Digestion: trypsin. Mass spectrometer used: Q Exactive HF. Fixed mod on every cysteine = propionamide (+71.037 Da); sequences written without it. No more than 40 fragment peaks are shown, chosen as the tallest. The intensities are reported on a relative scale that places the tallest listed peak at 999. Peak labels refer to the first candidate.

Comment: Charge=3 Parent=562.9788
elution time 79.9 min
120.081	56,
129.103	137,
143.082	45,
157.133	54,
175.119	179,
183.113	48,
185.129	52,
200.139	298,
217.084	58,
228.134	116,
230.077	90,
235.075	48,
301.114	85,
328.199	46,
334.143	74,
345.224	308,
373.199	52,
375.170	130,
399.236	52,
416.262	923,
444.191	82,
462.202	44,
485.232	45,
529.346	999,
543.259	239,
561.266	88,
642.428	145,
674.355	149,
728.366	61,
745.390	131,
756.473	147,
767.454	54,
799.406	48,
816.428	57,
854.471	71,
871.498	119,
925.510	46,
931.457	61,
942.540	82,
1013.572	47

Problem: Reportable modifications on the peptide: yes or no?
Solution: Yes; oxidation on M3.

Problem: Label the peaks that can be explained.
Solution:
mz,ion
143.08,int(AA)
157.13,int(LA-CO)
175.12,y1
185.13,int(LA)
200.14,a2
228.13,b2
230.08,int(DN)
235.08,int(M(ox)S)
301.11,int(ADN)
328.20,y3-NH3
334.14,int(M(ox)SV)
345.22,y3
375.17,b3
399.24,y4-NH3
416.26,y4
444.19,b4-H2O
462.20,b4
529.35,y5
543.26,b5-H2O
561.27,b5
642.43,y6
674.36,b6
728.37,b7-NH3
745.39,b7
756.47,y7
799.41,b8-NH3
816.43,b8
854.47,y8-NH3
871.50,y8
925.51,y9-NH3
931.46,b9
942.54,y9
1013.57,y10

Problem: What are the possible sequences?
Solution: NIM(ox)SVLAADNLLAGLR
Assignment confidence: 0.99

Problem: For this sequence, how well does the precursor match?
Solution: Theoretical m/z 562.9784; mass error +0.7 ppm.